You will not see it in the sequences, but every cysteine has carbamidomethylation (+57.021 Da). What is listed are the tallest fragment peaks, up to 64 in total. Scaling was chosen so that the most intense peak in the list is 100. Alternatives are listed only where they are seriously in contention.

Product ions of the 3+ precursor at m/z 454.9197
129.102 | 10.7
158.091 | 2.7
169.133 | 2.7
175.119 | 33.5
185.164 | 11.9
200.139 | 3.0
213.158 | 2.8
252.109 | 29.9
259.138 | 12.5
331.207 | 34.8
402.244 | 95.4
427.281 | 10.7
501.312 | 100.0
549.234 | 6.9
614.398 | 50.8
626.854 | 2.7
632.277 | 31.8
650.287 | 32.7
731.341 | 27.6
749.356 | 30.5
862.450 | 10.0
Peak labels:
158.091	y(1)-NH3
175.119	y(1)
185.164	internal VI-CO
213.158	internal VI
252.109	b(2)
331.207	y(3)
402.244	y(4)
501.312	y(5)
549.234	b(5)
614.398	y(6)
632.277	b(6)-H2O
650.287	b(6)
731.341	b(7)-H2O
749.356	b(7)
Call: NHPAETVIVAGVR
ID confidence: 99%
Molecular formula: C59H99N19O18
Error: -3.1 ppm
Matched intensity: 90%
Bond coverage: 8 of 12
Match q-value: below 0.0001
From protein: Quinolinate synthase (nadA, A5VZW1)
Location: 78-90
Species: Pseudomonas putida
Neutral mass: 1361.737 Da

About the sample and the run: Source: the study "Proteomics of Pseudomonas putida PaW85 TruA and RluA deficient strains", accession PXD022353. The sample analysed here came from Pseudomonas putida KT2440. Sample details: strain: PaW85 (KT2440 isogenic); material: whole cells; genotype: rluA deletion; medium: M9 glucose + casamino acids; time: mid-log phase. The proteins underwent trypsin digestion. Run on LTQ Orbitrap XL.